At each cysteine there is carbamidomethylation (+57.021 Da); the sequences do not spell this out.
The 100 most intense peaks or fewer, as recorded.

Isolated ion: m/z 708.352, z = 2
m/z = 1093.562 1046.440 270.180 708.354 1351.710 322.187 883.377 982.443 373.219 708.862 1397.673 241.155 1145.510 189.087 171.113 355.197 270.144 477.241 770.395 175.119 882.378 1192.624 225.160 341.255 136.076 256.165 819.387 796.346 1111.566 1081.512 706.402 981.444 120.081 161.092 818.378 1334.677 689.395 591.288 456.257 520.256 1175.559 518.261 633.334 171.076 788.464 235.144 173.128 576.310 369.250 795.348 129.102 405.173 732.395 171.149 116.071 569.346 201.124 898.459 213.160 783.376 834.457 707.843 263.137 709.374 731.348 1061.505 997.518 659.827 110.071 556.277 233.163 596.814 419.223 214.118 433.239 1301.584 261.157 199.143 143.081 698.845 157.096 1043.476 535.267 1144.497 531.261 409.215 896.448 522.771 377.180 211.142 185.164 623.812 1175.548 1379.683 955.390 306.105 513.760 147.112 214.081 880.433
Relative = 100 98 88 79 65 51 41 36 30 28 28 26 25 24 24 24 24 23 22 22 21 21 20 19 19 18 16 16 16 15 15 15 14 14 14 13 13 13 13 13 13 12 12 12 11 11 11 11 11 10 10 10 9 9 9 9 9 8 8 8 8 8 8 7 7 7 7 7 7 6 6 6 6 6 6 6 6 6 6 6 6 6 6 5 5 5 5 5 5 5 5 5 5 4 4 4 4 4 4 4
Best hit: (+27.99)-LVNYQHLM(+15.99)PTR
Certainty: 0.85
Modified residues: formylation on the N-terminus and oxidation on M8
Calculated monoisotopic mass: 1414.7027 Da
Share of listed intensity explained: 24%
Backbone bonds with an ion: 8 of 10
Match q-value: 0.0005
Explained peaks: 110.071: immonium H; 136.076: immonium Y; 175.119: y1; 213.160: a2; 241.155: b2; 355.197: b3; 373.219: y3; 456.257: y4-CH4SO; 518.261: b4; 520.256: y4; 531.261: y8^2; 633.334: y5; 706.402: y6-CH4SO; 708.354: prec^2; 770.395: y6; 783.376: b6; 834.457: y7-CH4SO; 880.433: y7-H2O; 896.448: b7; 898.459: y7; 997.518: y8-CH4SO; 1061.505: y8; 1111.566: y9-CH4SO; 1175.559: y9

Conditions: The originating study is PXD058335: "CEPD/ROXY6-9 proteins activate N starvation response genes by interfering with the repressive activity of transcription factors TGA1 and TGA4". The analysed material came from Arabidopsis thaliana. Cleavage enzyme: trypsin. MS/MS acquired on Q Exactive HF. These are deconvoluted peaks, so an ion of higher charge, the precursor included, can appear at its 1+ m/z.